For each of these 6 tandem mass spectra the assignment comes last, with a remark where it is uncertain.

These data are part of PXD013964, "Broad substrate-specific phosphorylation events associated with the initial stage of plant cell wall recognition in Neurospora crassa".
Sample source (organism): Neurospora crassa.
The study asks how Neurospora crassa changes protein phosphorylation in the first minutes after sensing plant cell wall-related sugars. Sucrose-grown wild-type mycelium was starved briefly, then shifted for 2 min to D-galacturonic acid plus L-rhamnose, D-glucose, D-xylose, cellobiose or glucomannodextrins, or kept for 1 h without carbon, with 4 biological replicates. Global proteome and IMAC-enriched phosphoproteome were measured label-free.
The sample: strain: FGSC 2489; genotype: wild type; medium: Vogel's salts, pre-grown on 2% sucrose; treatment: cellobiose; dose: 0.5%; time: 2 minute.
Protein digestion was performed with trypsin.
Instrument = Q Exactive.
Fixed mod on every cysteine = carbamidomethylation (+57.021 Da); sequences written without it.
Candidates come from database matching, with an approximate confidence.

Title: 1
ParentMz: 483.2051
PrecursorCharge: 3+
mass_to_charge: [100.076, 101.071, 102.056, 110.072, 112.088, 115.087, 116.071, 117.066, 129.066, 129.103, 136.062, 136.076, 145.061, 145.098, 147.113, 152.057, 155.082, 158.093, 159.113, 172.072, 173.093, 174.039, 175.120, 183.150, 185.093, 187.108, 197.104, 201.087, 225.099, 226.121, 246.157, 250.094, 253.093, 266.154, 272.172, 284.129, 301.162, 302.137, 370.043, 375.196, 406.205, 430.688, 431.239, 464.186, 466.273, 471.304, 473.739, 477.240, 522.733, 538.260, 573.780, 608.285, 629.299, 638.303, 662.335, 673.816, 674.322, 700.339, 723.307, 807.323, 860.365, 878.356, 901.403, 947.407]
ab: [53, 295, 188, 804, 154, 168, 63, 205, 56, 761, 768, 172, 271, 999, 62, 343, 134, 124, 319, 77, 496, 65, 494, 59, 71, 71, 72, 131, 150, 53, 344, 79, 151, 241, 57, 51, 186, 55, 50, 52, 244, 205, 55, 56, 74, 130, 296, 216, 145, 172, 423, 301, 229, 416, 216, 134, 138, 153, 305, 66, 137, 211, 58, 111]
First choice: SGNGSPSHDMASSGR as its M+1 isotope, 0.85 or SGN[+0.9840]GSPSHDMASSGR, 0.15
A deamidated peptide is hard to tell from a heavier isotope of the unmodified one.
Molecular formula: C54H87N21O24S
Calculated mass: 1445.5954 Da
Ion assignments (best match): Imm-H = 110.072; Imm-R-NH3 = 112.088; a(2) = 117.066; b(2) = 145.061; y(1)-NH3 = 158.093; y(1) = 175.120; y(3)-H2O = 301.162; y(4) = 406.205; y(8)(2+) = 430.688; y(5) = 477.240; y(10)(2+) = 522.733; y(6) = 608.285; y(7) = 723.307; y(8) = 860.365; y(9) = 947.407

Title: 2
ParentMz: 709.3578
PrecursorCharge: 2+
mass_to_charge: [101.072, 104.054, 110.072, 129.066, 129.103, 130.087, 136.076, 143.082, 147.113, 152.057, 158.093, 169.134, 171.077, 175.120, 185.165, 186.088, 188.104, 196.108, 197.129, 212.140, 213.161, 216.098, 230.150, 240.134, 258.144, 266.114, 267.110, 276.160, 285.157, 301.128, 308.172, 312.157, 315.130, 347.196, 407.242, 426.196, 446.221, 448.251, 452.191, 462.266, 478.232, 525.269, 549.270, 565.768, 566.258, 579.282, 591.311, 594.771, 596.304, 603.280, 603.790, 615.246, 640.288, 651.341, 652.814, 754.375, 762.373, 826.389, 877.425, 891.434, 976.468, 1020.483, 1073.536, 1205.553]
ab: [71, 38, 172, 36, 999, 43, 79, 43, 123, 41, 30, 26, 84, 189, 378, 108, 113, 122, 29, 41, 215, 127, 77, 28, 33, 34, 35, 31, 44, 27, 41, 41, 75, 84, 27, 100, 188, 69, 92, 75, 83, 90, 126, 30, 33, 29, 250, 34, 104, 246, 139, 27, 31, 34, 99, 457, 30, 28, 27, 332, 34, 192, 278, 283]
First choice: IVGQEHYE[+14.0157]TATR, 0.85 or anything else, 0.15
Molecular formula: C61H96N18O21
Calculated mass: 1416.6997 Da
Ion assignments: Imm-Q = 101.072; Imm-H = 110.072; Imm-Y = 136.076; y(1)-NH3 = 158.093; y(1) = 175.120; a(2) = 185.165; internal GQ = 186.088; b(2) = 213.161; internal EH = 267.110; internal VGQ = 285.157; internal HY = 301.128; internal GQE = 315.130; y(7)(2+) = 446.221; y(4) = 448.251; internal GQEH = 452.191; y(9)-H2O(2+) = 565.768; y(9)-NH3(2+) = 566.258; y(5) = 591.311; y(10)-NH3(2+) = 594.771; y(10)(2+) = 603.280; y(11)(2+) = 652.814; y(6) = 754.375; y(7) = 891.434; y(8) = 1020.483; y(10) = 1205.553

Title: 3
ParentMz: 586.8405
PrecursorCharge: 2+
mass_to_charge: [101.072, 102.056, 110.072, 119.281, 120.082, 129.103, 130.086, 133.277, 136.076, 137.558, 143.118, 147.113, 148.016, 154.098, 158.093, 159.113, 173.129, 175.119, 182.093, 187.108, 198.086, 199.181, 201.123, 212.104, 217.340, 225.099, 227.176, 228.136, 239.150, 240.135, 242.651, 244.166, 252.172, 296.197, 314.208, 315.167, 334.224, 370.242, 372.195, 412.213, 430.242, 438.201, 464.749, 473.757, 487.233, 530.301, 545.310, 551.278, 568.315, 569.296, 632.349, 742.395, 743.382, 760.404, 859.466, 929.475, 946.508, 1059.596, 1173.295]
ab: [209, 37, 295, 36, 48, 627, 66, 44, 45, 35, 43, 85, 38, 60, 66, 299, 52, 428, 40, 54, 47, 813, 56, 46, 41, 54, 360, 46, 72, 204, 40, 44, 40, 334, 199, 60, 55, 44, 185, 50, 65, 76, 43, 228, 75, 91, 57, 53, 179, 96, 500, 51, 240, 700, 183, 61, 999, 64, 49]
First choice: LLSVQSQNKR, 0.99
Molecular formula: C49H89N17O16
Calculated mass: 1171.6673 Da
Specificity: one end was not made by the enzyme
Ion assignments: Imm-Q = 101.072; y(1)-NH3 = 158.093; internal SV-CO = 159.113; internal LS-CO = 173.129; y(1) = 175.119; internal SV = 187.108; a(2) = 199.181; internal LS = 201.123; b(2) = 227.176; internal VQ = 228.136; b(3)-H2O = 296.197; b(3) = 314.208; internal SVQ = 315.167; y(6)-NH3(2+) = 372.195; y(7)(2+) = 430.242; y(8)-H2O(2+) = 464.749; y(8)(2+) = 473.757; y(9)(2+) = 530.301; y(5) = 632.349; y(6)-H2O = 742.395; y(6)-NH3 = 743.382; y(6) = 760.404; y(8)-NH3 = 929.475; y(8) = 946.508; y(9) = 1059.596

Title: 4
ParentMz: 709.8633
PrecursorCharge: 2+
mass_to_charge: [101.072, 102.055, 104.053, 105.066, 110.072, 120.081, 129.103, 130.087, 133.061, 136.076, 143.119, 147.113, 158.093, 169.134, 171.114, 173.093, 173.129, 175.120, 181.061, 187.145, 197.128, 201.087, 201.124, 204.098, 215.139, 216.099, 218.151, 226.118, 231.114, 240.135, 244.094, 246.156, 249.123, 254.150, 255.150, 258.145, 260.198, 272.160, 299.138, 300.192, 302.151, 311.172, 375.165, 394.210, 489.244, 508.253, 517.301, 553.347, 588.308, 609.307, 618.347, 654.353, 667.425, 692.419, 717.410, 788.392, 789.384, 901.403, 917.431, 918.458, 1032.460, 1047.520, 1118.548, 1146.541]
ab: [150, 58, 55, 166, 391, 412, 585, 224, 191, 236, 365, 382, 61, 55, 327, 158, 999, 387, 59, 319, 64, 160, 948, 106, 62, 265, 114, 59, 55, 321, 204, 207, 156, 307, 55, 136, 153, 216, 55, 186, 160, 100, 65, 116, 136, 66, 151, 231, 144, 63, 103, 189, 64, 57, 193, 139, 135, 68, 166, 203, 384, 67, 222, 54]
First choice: SLVAEYTHGELAK as its M+1 isotope, 0.90
Molecular formula: C63H100N16O21
Calculated mass: 1416.7249 Da
Ion assignments: Imm-E = 102.055; Imm-H = 110.072; y(1)-H2O = 129.103; y(1)-NH3 = 130.087; Imm-Y = 136.076; y(1) = 147.113; a(2) = 173.129; b(2) = 201.124; y(2) = 218.151; b(3) = 300.192; y(5) = 517.301; y(11)(2+) = 609.307; y(6) = 654.353; y(8) = 918.458; y(9) = 1047.520; y(10) = 1118.548

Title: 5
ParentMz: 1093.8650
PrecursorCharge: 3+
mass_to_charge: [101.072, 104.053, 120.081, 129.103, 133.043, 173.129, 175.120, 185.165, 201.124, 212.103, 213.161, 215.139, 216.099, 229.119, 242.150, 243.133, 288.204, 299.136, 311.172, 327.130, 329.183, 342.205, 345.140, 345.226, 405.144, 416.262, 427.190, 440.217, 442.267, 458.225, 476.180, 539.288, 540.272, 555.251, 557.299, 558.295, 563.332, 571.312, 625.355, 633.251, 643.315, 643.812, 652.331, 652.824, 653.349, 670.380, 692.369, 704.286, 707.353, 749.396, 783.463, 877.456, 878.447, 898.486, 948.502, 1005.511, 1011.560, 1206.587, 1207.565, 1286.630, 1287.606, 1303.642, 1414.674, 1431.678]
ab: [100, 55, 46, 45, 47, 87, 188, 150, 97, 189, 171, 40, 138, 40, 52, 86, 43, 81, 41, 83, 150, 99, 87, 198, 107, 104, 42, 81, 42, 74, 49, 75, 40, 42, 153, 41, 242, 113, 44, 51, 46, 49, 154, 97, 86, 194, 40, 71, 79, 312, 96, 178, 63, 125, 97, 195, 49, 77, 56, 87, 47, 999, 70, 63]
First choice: VLESQLIDITGMDACSLQPNSGAQGEFAGLR as its M+2 isotope, 0.95
Molecular formula: C138H225N39O49S2
Calculated mass: 3276.5755 Da
Ion assignments: Imm-Q = 101.072; Imm-M = 104.053; Imm-F = 120.081; Imm-C(cam) = 133.043; internal SL-CO = 173.129; y(1) = 175.120; a(2) = 185.165; internal SL = 201.124; internal PN = 212.103; b(2) = 213.161; internal IT = 215.139; internal SQ = 216.099; internal ID = 229.119; internal QL = 242.150; internal LE = 243.133; y(2) = 288.204; internal PNS = 299.136; internal SQL-H2O = 311.172; internal ESQ-H2O = 327.130; internal SQL = 329.183; b(3) = 342.205; internal ESQ = 345.140; y(3) = 345.226; internal TGMD = 405.144; y(4) = 416.262; internal SQLI = 442.267; internal LESQ = 458.225; b(5)-H2O = 539.288; b(5)-NH3 = 540.272; internal PNSGAQ = 555.251; b(5) = 557.299; y(5) = 563.332; y(13)-H2O(2+) = 643.315; y(13)-NH3(2+) = 643.812; y(13)(2+) = 652.331; b(6)-NH3 = 653.349; b(6) = 670.380; y(6) = 692.369; y(14)-H2O(2+) = 707.353; y(7) = 749.396; b(7) = 783.463; y(8) = 877.456; b(8) = 898.486; y(9) = 948.502; y(10) = 1005.511; b(9) = 1011.560; y(12) = 1206.587; y(13)-NH3 = 1286.630; y(13) = 1303.642; y(14)-NH3 = 1414.674

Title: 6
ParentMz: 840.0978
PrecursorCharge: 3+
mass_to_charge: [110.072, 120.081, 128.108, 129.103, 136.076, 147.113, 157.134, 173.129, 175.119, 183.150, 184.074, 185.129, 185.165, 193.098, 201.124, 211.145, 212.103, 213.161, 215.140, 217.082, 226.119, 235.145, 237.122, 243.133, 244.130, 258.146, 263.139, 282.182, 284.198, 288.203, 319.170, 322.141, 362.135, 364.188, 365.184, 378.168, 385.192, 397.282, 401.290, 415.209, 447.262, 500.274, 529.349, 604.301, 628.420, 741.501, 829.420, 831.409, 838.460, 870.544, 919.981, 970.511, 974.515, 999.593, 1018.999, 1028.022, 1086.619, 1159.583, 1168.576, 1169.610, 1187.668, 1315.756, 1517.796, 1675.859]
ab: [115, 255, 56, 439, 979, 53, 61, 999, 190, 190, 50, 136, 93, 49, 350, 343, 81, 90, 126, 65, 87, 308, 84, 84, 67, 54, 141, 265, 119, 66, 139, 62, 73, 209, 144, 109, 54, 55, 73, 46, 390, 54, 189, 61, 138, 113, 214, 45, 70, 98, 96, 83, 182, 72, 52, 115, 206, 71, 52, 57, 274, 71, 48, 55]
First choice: KEMT[+79.9663]LASLSTLLSDVRTNLTSR as its M+2 isotope, 0.20 or KEMTLAS[+79.9663]LSTLLSDVRTNLTSR as its M+2 isotope, 0.20 or KEMTLASLSTLLS[+79.9663]DVRTNLTSR as its M+2 isotope, 0.05 or anything else, 0.55
Localization is not certain.
Ion assignments (best match): y(1) = 175.119; b(2) = 258.146; y(15)(2+) = 838.460